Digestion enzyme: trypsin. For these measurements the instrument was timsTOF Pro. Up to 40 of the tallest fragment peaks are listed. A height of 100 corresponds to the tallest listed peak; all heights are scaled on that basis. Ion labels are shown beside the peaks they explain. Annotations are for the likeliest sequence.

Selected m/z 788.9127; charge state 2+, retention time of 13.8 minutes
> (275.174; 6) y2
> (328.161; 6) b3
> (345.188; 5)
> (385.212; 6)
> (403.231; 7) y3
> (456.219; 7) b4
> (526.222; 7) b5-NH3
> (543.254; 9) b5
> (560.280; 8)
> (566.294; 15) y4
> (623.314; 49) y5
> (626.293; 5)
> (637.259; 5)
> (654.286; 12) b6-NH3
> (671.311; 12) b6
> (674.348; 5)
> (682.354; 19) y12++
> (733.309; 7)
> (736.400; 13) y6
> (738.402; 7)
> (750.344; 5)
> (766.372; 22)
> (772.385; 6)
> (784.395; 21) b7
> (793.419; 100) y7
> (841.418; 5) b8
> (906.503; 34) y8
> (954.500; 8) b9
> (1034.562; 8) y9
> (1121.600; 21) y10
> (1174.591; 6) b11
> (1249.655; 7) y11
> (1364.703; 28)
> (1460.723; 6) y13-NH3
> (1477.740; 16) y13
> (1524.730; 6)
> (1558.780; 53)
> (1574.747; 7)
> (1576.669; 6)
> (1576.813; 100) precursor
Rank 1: VNNQSQIGLGYQQK (0.99)
Mass error: +6.5 ppm
Matched intensity: 73%
Backbone bonds with an ion: 12 of 13
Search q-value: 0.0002
Neutral mass: 1575.811 Da